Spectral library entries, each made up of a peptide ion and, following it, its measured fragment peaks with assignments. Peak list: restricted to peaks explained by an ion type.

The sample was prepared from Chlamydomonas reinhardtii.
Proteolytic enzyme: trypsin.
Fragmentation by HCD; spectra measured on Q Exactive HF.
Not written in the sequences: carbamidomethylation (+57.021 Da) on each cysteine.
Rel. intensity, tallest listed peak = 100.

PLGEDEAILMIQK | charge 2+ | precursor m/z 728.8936
101.072 18 immonium Q
102.055 13 immonium E
104.053 14 immonium M
129.102 36 y1-H2O
130.087 13 y1-NH3
147.113 10 y1
183.149 100 a2
211.144 24 b2
257.162 15 y2-H2O
258.144 31 y2-NH3
268.166 17 b3
275.171 13 y2
298.212 10 int. AIL
316.114 30 int. DEA
388.255 12 y3
397.208 12 b4
415.184 7 int. LGED
512.235 12 b5
519.295 11 y4
712.312 12 b7
825.405 9 b8
How sure: 99%

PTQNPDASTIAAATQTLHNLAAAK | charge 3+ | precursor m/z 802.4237
171.113 84 a2
181.097 51 b2-H2O
185.093 20 int. PD-CO
187.145 28 int. TI-CO
199.108 48 b2
212.103 49 int. NP
213.087 90 int. PD
215.139 19 int. TI
218.150 51 y2
230.114 62 int. TQ
243.110 41 int. QN
252.108 39 int. HN
284.124 91 int. PDA
289.187 47 y3
299.171 18 a3
309.156 100 b3-H2O
327.131 41 int. NPD
327.167 56 b3
344.158 27 int. TQN
360.225 27 y4
365.193 32 int. LHN
371.157 24 int. PDAS
398.169 25 int. NPDA
413.215 24 a4
424.184 30 b4-NH3
441.209 81 b4
472.206 24 int. PDAST
473.310 26 y5
587.352 56 y6
653.292 21 b6
724.417 80 y7
837.491 27 y8
894.398 49 b9-H2O
895.388 19 b9-NH3
912.402 43 b9
938.544 40 y9
1049.581 19 y10-NH3
1066.606 19 y10
1167.652 44 y11
1238.679 41 y12
1309.725 32 y13
1380.760 47 y14
How sure: 99%

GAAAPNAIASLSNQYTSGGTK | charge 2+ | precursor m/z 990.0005
136.075 18 immonium Y
147.112 8 y1
200.103 61 b3
248.161 7 y2
283.140 100 int. APN
354.178 13 int. AAPN
362.205 8 y4
396.224 8 int. PNAI
449.236 17 y5
550.286 20 y6
713.350 27 y7
1042.487 12 y10
1043.494 14 y10 isotope
1242.589 15 y12
1313.638 25 y13
How sure: 99%

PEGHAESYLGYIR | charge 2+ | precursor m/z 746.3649
110.071 100 immonium H
112.087 11 immonium R-NH3
136.076 32 immonium Y
158.093 16 y1-NH3
167.092 36 int. GH-CO
171.113 10 int. LG
175.119 86 y1
181.110 6 int. HA-CO
195.088 25 int. GH
199.107 30 a2
209.103 13 int. HA
227.104 21 b2
266.124 7 int. GHA
271.176 11 y2-NH3
284.125 10 b3
288.204 22 y2
508.290 13 y4
784.436 11 y6
871.464 20 y7
1000.511 25 y8
1071.548 48 y9
How sure: 99%